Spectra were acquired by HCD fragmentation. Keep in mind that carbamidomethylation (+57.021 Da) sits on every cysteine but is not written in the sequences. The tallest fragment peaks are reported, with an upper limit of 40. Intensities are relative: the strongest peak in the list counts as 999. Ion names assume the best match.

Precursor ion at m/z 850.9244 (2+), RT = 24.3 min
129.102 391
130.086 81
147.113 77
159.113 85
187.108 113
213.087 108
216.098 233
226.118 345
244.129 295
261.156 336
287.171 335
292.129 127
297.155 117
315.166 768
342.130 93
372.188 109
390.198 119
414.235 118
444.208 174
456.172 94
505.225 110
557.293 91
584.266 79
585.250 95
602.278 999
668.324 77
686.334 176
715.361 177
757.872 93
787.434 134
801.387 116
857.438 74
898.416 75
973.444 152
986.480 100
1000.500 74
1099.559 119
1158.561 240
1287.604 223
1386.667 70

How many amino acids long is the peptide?
16 residues.

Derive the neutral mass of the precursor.
A neutral mass of 1699.834 Da follows from (m/z − 1.00728) × 2.

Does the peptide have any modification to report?
No.

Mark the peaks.
129.102 (y1-H2O), 130.086 (y1-NH3), 147.113 (y1), 159.113 (a2), 187.108 (b2), 213.087 (internal-PD), 216.098 (internal-SGA), 226.118 (b3-H2O), 244.129 (b3), 261.156 (y2), 287.171 (a4), 297.155 (b4-H2O), 315.166 (b4), 342.130 (internal-PDE), 372.188 (y3-H2O), 390.198 (y3), 414.235 (b5), 444.208 (internal-EGKE), 456.172 (internal-PDEN), 505.225 (y4), 584.266 (y5-H2O), 585.250 (y5-NH3), 602.278 (y5), 715.361 (y6), 757.872 (y14++), 801.387 (y15++), 857.438 (b9), 973.444 (y8), 986.480 (b10), 1099.559 (b11), 1158.561 (y10), 1287.604 (y11), 1386.667 (y12)

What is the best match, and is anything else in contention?
VSGAVEGKEELPDENK
Confidence in the match: confident
Alternatives: none in contention

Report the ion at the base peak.
m/z 602.278 is assigned as y5, that is, the last 5 residues (PDENK), charge 1+.

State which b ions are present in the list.
b2, b3, b4, b5, b9, b10 and b11.

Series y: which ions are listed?
y1, y2, y3, y4, y5, y6, y8, y10, y11, y12, y14 and y15.

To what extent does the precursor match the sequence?
The error is +4.6 ppm, given a calculated m/z of 850.9205.